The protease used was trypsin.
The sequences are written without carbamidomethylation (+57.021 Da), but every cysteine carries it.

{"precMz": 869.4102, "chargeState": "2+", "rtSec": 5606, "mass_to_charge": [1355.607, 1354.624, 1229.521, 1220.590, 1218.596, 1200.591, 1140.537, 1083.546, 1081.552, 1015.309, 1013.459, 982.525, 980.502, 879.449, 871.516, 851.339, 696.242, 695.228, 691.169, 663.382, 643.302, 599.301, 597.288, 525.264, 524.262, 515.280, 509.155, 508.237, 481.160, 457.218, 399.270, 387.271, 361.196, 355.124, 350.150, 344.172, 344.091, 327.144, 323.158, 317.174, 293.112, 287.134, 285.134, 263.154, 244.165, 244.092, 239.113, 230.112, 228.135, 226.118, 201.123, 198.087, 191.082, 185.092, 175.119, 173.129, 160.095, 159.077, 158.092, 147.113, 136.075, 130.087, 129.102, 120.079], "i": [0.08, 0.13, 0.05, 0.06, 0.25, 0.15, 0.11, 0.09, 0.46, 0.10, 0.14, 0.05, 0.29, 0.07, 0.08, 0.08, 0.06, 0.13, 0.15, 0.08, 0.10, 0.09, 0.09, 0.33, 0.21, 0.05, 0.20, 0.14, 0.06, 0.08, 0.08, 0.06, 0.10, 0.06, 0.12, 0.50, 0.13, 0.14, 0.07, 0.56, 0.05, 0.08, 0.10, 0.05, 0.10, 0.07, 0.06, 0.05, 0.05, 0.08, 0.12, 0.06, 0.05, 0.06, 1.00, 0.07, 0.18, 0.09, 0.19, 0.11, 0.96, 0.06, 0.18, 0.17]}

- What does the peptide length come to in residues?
  A total of 15 residues.

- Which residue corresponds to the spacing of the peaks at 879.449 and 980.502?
  The observed gap, 101.053, agrees with the residue mass of threonine (T), 101.048.

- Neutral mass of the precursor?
  1736.806 Da, where the mass equals 2 times (m/z − 1.00728).

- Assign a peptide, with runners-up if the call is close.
  EGADFHTTSEFEIVR, 0.99

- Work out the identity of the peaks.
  [(175.119, "y1"), (1081.552, "y9"), (980.502, "y8"), (158.092, "y1-NH3"), (120.079, "imm. F"), (1200.591, "y10-H2O"), (159.077, "a2"), (663.382, "y5"), (879.449, "y7"), (244.092, "int. GAD"), (355.124, "b4-H2O"), (387.271, "y3"), (230.112, "a3")]

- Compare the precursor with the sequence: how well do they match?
  Against the calculated m/z of 869.4076, the error is +3.0 ppm.

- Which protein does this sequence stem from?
  Actin, putative (G4LW08), residues 201 to 215.

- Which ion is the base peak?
  m/z 175.119 is labelled y1, which refers to the last residue (R), charge 1+.